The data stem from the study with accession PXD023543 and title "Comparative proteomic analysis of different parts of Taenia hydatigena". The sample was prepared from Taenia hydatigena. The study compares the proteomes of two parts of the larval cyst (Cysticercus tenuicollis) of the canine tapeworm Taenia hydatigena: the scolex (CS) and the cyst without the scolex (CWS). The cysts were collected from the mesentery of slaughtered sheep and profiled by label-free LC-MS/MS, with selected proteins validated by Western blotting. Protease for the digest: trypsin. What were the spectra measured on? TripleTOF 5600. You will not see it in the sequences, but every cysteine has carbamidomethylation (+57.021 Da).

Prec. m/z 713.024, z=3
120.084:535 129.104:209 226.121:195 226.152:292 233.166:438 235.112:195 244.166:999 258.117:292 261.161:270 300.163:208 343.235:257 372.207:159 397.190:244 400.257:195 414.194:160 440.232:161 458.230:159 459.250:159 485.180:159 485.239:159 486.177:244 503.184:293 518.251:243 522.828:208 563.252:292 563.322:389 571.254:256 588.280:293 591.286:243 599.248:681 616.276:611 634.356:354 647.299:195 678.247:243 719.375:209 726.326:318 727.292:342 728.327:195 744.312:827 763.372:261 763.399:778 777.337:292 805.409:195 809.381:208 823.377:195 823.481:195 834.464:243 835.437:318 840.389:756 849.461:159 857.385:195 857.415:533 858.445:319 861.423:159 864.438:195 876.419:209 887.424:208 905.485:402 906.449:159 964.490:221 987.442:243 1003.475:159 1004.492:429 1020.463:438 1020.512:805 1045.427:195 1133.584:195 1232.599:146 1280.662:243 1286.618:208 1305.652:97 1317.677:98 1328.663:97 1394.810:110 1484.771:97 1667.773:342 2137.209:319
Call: QMENIQIFLDAAEAYGVPK
Match confidence: very high
Could also be: none close
Intensity explained: 47%; Bond coverage: 11 of 18; Neutral mass: 2136.050 Da; Order not shown by the fragments: Q1-I5, Q6-I7, P18-K19
Explained peaks:
244.166,y_2
343.235,y_3
400.257,y_4
563.322,y_5
634.356,y_6
763.399,y_7
905.485,y_9
1020.512,y_10
1133.584,y_11
1280.662,y_12
616.276,b_5
857.415,b_7
1004.492,b_8
1232.599,b_10
129.104,y_1-H2O
1003.475,y_10-NH3
485.180,b_4-H2O
599.248,b_5-NH3
726.326,b_6-H2O
840.389,b_7-NH3
1286.618,b_11-NH3
588.280,a_5
233.166,internal IF-CO
261.161,internal IF
485.239,internal ENIQ
120.084,imm F